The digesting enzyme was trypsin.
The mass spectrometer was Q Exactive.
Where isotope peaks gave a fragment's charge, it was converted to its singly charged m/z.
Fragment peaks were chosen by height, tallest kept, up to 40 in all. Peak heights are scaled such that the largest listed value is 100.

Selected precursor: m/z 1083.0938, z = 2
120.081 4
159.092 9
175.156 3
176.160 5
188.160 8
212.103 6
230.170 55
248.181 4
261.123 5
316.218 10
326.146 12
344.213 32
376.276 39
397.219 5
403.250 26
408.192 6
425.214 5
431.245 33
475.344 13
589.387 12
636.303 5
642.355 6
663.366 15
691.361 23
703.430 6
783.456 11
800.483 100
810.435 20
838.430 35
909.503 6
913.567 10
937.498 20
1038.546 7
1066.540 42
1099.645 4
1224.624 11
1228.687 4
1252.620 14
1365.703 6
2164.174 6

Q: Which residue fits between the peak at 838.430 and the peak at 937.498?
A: Measured gap 99.068 versus residue mass 99.068: a match to valine (V).

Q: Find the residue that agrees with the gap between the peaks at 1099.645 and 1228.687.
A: The two peaks differ by 129.042; this matches glutamate (E), residue mass 129.043.

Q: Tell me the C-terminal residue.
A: Lysine (K)

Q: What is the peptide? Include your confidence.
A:
  [TMT6plex]-NSPYFVEWIPNNVK[TMT6plex], secure, 99%

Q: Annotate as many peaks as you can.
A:
imm. F 120.081
imm. W 159.092
PN internal 212.103
cleaved tag 230.170
PY internal 261.123
a1 316.218
PNN internal 326.146
b1 344.213
y1 376.276
a2 403.250
PYF internal 408.192
PNNV internal 425.214
b2 431.245
y2 475.344
y3 589.387
PYFVE internal 636.303
a4 663.366
b4 691.361
y4 703.430
y5-NH3 783.456
y5 800.483
a5 810.435
b5 838.430
a6 909.503
y6 913.567
b6 937.498
a7 1038.546
b7 1066.540
y7 1099.645
a8 1224.624
y8 1228.687
b8 1252.620
b9 1365.703

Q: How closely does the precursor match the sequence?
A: Against the calculated m/z of 1083.0934, the error is +0.4 ppm.

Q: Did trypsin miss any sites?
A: It has none.

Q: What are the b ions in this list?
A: b1, b2, b4, b5, b6, b7, b8 and b9.